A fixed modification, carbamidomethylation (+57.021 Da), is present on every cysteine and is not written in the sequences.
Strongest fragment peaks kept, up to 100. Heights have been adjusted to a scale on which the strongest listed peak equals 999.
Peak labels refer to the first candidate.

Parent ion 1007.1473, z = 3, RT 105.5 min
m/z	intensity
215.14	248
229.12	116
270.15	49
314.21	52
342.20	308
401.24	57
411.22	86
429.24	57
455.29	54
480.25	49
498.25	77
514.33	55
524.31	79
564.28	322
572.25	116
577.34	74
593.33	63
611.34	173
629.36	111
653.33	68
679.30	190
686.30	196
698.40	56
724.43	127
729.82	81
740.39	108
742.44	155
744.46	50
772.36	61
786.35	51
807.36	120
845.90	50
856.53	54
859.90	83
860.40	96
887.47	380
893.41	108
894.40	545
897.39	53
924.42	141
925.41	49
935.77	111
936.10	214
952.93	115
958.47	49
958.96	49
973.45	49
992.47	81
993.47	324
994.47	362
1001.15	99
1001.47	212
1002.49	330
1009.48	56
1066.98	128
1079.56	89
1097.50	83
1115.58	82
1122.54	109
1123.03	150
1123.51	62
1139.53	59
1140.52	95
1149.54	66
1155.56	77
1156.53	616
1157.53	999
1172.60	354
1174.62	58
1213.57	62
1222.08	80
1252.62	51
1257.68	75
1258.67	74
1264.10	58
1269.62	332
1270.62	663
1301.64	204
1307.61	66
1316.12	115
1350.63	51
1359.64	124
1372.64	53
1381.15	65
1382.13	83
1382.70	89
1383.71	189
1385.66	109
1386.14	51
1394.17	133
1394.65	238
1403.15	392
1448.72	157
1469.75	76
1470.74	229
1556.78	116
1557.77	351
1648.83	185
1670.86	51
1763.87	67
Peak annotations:
- 577.34: y5
- 740.39: y6 +Y
- 887.47: y7 +F
- 1002.49: y8 +D
- 1115.58: y9 +I
- 1172.60: y10 +G
- 1301.64: y11 +E
- 1448.72: y12 +F
- 1648.83: y14 +SL
- 1763.87: y15 +D
- 1122.54: y19 2+
- 1222.08: y21 2+ +QA
- 1316.12: y23 2+ +ST
- 1359.64: y24 2+ +S
- 1403.15: y25 2+ +S
- 935.77: y25 3+
- 215.14: b2 +TL
- 1149.54: y20-NH3 2+
- 1213.57: y21-NH3 2+
- 1264.10: y22-NH3 2+
- 1307.61: y23-NH3 2+
- 1350.63: y24-H2O 2+
- 1394.65: y25-NH3 2+
- 1001.15: parent-H2O 3+
- 1001.47: parent-NH3 3+
- 429.24: int IDSL
- 936.10: y25 3+ isotope
Call: TLSSSTQASLEIDSLFEGIDFYTSITR, carrying a calcium ion in place of two protons (+37.947 Da) at an undetermined site (high)
Precursor neutral mass: 3018.420 Da

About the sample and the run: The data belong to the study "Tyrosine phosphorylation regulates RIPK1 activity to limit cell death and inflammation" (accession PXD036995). The biological source of the sample is Homo sapiens. Conditions of this sample: strain: HEK293T; material: cells; genotype: overexpression of Flag-tagged human RIPK1; treatment: anti-Flag pull-down of Flag-RIPK1; extract: anti-Flag immunoprecipitate, in-gel tryptic digest. The enzyme used for digestion was trypsin. Mass spectrometer Orbitrap Fusion, fragmentation HCD.